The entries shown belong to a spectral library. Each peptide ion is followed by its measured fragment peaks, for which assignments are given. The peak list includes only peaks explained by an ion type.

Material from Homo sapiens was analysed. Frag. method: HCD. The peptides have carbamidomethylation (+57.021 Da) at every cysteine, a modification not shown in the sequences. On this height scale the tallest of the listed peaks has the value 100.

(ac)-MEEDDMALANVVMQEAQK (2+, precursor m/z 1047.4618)
147.113	12	y1
174.058	18	b1
241.082	9	internal EE-H2O
258.145	9	y2-NH3
259.092	18	internal EE
275.172	7	y2
303.101	21	b2
346.209	19	y3
356.108	14	internal EED-H2O
360.104	22	internal EDD
374.119	10	internal EED
432.144	28	b3
457.242	7	y4-H2O
475.253	20	y4
489.147	78	internal EEDD
547.171	12	b4
586.284	8	y5-NH3
603.307	11	y5
644.189	13	b5-H2O
662.197	100	b5
734.347	30	y6
775.231	7	b6-H2O
793.239	43	b6
833.421	27	y7
846.263	6	b7-H2O
864.274	53	b7
932.486	7	y8
977.362	10	b8
1029.498	8	y9-NH3
1117.567	41	y10
1118.562	55	y10 13C
1230.652	26	y11
1261.506	15	b11
1301.685	19	y12
1302.683	27	y12 13C
P(correct): 99%